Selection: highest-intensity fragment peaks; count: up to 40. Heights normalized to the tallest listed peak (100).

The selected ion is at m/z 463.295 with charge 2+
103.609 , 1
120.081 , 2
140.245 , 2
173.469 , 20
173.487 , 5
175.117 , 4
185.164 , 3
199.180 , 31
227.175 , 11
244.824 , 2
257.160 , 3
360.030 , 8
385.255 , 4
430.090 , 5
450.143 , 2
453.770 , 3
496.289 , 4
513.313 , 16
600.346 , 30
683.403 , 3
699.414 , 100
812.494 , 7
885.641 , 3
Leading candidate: IIVSPLQR
ID confidence: high, 99%
Next best: -
Modifications: none
Calculated monoisotopic mass: 924.5757 Da
Share of listed intensity explained: 76%
Bond coverage: 5 of 7
Source protein: Phosphoglycerate mutase (SJAG_03759, B6K2W0)
Protein positions: 61-68
Stretches of unproven order: P5-Q7
What each peak is:
  175.117 y1 +R
  513.313 y4 +PLQ
  257.160 y4++
  600.346 y5 +S
  699.414 y6 +V
  812.494 y7 +I
  227.175 b2 +II
  496.289 y4-NH3
  199.180 a2

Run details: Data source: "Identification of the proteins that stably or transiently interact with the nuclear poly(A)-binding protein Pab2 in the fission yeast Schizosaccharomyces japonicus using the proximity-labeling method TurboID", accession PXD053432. Taxon: Schizosaccharomyces japonicus. Sample conditions: material: vegetative cells; genotype: Pab2-TurboID fusion; treatment: bait: Pab2-TurboID proximity labeling; extract: streptavidin enrichment of biotinylated proteins. Proteins were digested with trypsin. Run on Orbitrap Fusion, fragmented with HCD.